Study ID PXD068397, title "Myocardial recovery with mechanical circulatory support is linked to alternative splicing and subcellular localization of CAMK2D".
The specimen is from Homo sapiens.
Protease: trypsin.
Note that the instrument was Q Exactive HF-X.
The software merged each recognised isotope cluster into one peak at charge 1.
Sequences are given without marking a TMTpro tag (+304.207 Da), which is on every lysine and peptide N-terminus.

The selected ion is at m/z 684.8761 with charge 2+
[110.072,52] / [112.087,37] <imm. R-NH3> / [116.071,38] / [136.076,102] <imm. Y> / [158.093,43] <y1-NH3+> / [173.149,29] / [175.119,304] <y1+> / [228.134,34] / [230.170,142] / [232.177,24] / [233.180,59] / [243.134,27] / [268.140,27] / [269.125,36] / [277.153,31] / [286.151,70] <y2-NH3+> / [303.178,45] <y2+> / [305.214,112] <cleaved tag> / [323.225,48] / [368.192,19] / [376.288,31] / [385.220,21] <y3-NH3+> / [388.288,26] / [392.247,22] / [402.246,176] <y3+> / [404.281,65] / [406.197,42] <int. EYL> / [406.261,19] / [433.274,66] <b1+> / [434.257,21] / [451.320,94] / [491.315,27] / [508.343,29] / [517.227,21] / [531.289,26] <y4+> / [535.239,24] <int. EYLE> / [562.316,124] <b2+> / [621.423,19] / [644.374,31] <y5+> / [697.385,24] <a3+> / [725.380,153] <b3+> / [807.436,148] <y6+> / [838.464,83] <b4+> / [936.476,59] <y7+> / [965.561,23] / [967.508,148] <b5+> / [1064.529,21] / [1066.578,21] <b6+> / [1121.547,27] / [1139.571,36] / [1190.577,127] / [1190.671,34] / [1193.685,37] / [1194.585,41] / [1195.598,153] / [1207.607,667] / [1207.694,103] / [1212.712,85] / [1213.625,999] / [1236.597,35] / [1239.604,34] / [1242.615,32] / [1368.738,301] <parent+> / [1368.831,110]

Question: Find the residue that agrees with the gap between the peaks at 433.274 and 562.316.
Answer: The gap comes to 129.042. The residue that fits is glutamate (E), residue mass 129.043.

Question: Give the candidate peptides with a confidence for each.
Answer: QEYLEVQR
ID confidence: 99%